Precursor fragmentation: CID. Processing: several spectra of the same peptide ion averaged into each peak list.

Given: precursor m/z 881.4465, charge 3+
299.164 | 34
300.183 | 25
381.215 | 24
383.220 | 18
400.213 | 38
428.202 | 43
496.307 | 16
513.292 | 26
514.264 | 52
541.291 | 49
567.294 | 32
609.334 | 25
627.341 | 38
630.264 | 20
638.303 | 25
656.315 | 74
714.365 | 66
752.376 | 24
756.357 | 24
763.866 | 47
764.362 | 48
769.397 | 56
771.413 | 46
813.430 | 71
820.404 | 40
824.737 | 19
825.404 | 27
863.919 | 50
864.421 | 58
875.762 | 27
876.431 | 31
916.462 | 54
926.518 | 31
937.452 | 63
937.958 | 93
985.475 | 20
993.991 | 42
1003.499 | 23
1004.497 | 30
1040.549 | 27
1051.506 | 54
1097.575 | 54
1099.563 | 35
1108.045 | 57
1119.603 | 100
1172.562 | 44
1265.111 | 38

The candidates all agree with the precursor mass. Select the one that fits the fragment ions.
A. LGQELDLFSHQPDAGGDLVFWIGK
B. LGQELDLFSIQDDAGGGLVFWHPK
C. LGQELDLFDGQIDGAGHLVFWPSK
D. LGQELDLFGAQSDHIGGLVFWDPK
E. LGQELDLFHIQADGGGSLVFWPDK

LGQELDLFSIQDDAGGGLVFWHPK, candidate B. b and y ions matched in the spectrum: 15 for A, 23 for B, 13 for C, 14 for D and 13 for E.

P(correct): 99%
Peak assignments:
381.215 → y3
567.294 → y4
714.365 → y5
813.430 → y6
926.518 → y7
1040.549 → y9
1097.575 → y10
763.866 → y14²⁺
820.404 → y15²⁺
863.919 → y16²⁺
937.452 → y17²⁺
993.991 → y18²⁺
1051.506 → y19²⁺
1108.045 → y20²⁺
1172.562 → y21²⁺
824.737 → y22³⁺
1265.111 → y23²⁺
299.164 → b3
428.202 → b4
541.291 → b5
656.315 → b6
769.397 → b7
916.462 → b8
1003.499 → b9
638.303 → b6-H2O
752.376 → b7-NH3
985.475 → b9-H2O
1099.563 → b10-NH3
400.213 → a4
513.292 → a5
875.762 → p-NH3³⁺
764.362 → y14²⁺ isotope
864.421 → y16²⁺ isotope
937.958 → y17²⁺ isotope